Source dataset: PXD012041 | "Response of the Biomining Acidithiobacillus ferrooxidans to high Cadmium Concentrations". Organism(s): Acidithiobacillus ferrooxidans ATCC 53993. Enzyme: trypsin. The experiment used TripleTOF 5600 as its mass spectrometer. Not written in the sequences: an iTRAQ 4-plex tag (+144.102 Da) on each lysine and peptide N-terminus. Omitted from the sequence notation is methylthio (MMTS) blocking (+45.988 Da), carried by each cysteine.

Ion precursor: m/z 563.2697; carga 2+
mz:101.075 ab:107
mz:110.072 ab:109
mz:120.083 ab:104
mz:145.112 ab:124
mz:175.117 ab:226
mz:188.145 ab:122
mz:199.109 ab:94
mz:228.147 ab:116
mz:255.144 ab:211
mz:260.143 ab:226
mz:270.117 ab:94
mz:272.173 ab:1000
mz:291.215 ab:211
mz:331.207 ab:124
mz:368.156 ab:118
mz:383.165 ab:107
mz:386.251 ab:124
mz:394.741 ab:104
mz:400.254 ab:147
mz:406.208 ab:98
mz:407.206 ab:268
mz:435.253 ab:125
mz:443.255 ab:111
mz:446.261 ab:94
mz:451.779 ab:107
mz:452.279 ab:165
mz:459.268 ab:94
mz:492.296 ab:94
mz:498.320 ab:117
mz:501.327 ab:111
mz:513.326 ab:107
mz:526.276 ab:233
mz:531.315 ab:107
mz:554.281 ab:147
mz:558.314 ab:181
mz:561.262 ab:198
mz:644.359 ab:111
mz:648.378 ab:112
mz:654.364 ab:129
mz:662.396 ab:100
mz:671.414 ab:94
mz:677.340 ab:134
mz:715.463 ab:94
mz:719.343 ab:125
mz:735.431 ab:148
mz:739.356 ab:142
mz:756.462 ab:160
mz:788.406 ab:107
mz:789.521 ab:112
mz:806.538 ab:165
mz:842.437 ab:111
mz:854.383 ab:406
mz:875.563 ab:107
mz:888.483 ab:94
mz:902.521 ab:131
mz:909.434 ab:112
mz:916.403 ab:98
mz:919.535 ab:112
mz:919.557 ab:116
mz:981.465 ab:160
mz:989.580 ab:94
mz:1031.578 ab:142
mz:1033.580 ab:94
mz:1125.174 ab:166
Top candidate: DFFGQDPR, 0.99
Formula: C48[13C]3H72N13[15N]O15 | Precursor error: -11.0 ppm | Cleavages seen: 5 of 7 | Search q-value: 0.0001 | Protein match: Chaperone protein DnaK (dnaK, B5ENA3) | Protein positions: 355-362 | Taxon: Acidithiobacillus ferrooxidans | Observed mass: 1124.525 Da | Residues whose order the peaks leave open: D1-F2, G4-Q5
Matched peaks:
- F immonium, 120.083
- y1, 175.117
- y2-NH3, 255.144
- y2, 272.173
- b2, 407.206
- a3, 526.276
- b3, 554.281
- y6, 719.343
- b5, 739.356
- b6, 854.383